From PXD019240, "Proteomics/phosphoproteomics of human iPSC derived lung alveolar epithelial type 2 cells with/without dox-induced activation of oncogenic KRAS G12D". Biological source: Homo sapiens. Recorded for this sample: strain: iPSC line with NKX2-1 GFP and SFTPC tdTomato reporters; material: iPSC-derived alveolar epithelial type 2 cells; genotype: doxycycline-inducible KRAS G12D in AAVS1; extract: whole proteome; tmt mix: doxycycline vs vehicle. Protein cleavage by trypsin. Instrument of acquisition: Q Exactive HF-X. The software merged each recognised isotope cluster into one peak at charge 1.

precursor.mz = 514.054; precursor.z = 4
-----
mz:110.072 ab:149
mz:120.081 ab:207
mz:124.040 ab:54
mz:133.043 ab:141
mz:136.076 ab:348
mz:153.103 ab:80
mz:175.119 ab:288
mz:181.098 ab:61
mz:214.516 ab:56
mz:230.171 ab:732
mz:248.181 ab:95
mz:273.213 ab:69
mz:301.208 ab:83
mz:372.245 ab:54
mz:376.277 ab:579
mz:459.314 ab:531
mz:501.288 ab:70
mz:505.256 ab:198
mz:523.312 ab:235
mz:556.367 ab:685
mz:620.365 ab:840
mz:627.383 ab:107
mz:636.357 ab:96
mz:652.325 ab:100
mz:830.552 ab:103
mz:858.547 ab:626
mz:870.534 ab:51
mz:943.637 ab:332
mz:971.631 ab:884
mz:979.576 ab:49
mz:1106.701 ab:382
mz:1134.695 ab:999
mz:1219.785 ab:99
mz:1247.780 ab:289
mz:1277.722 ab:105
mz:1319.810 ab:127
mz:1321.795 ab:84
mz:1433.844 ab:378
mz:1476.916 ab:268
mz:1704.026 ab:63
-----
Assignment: [TMT6plex]-AAEK[TMT6plex]LYLADPM[Oxidation]K[TMT6plex] (prob. 99%)
Modifications: a TMT 6/10/11-plex tag on the N-terminus, a TMT 6/10/11-plex tag on K4, oxidation on M11 and a TMT 6/10/11-plex tag on K12 | Elemental formula: C85[13C]12H160N17[15N]3O25S | Theoretical neutral mass: 2052.1898 Da | Matched intensity: 78% | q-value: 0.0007 | Organism: Homo sapiens | Observed mass: 2052.187 Da
Assigned peaks:
* 136.076 = immonium Y
* 230.171 = tag ion
* 273.213 = a1
* 301.208 = b1
* 372.245 = b2
* 376.277 = y1
* 459.314 = y2-64
* 501.288 = b3
* 523.312 = y2
* 556.367 = y3-64
* 620.365 = y3
* 830.552 = a4
* 858.547 = b4
* 943.637 = a5
* 971.631 = b5
* 1106.701 = a6
* 1134.695 = b6
* 1219.785 = a7
* 1247.780 = b7
* 1433.844 = b9